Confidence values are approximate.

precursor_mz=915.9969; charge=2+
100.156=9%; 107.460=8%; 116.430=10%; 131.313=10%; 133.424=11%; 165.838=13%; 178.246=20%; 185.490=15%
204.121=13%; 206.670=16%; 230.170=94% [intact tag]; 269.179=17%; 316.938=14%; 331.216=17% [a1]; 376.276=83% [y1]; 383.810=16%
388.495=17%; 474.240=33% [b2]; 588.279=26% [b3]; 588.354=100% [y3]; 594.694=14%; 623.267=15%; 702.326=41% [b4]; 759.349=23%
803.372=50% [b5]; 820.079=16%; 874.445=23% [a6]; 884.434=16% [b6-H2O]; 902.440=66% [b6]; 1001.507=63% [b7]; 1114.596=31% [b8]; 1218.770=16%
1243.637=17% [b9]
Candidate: (tmt)-EDNNTVVLEPDK(tmt) - secure
Mods: a TMT 6/10/11-plex tag on the N-terminus and a TMT 6/10/11-plex tag on K12
Molecular formula: C73[13C]8H133N17[15N]2O28
Theoretical neutral mass: 1829.9777 Da
Error: +0.9 ppm
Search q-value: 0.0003
Species: Homo sapiens

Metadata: The sample was obtained from Homo sapiens. Sample conditions: material: secretome (cell culture supernatant). The sample was digested using trypsin. Instrument | Q Exactive.